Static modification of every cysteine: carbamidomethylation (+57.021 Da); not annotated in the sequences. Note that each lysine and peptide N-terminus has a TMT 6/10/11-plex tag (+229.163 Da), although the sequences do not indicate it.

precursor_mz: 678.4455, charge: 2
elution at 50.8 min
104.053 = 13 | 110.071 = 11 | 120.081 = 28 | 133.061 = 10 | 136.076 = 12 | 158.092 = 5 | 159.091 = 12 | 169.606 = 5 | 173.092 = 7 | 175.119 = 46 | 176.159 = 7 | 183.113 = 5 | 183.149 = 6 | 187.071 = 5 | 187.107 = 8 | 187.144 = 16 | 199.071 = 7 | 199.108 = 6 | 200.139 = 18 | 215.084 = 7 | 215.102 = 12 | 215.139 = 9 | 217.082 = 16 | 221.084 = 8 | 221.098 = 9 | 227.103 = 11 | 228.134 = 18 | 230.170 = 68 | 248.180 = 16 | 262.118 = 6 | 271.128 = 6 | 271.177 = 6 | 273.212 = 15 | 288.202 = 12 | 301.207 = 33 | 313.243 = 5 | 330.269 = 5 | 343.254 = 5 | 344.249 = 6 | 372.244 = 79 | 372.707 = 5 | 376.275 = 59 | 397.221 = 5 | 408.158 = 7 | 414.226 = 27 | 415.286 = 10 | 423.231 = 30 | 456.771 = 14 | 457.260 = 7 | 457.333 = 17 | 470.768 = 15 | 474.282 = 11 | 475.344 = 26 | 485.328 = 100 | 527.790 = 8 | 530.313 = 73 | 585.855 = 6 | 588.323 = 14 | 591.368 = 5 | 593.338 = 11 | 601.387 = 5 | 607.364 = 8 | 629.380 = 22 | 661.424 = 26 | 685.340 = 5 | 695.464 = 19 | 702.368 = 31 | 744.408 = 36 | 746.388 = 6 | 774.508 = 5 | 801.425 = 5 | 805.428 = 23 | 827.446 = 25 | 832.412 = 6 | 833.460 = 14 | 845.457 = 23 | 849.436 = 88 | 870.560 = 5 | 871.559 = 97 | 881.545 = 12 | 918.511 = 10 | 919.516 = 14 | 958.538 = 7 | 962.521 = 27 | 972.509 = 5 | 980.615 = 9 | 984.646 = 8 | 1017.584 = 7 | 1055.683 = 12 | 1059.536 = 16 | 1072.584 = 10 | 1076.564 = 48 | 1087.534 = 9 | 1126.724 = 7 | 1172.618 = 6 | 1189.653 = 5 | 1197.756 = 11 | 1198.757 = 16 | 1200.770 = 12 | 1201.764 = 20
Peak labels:
mz,ion
159.091,W immonium
230.170,tag ion
273.212,a1
301.207,b1
344.249,a2
372.244,b2
376.275,y1
397.221,PIW internal
457.333,a3
475.344,y2
485.328,b3
661.424,y3
695.464,b5
774.508,y4
871.559,y5
881.545,b6
980.615,b7
984.646,y6
1055.683,y7
Likeliest peptide: AALPIWVK
Reliability: 0.99
Other candidates: none close
Modified residues: only the fixed ones
Elemental formula: C61[13C]8H112N12[15N]2O13
Precursor error: +1.6 ppm
Explained intensity: 35%
Bond coverage: 7 of 7
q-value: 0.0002
Source protein: Penicillin-binding protein 1A (DQK91_03505, A0A6P1ZJ69)
Location: 751-758
Taxon: Oceanidesulfovibrio marinus
Neutral mass: 1354.876 Da
Order taken from the database: none

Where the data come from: Sample organism: Oceanidesulfovibrio marinus. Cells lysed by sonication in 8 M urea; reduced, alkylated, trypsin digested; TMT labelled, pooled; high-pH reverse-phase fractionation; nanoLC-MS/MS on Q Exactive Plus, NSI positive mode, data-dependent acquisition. Protease used: trypsin. Acquisition details: instrument Q Exactive Plus, fragmentation HCD.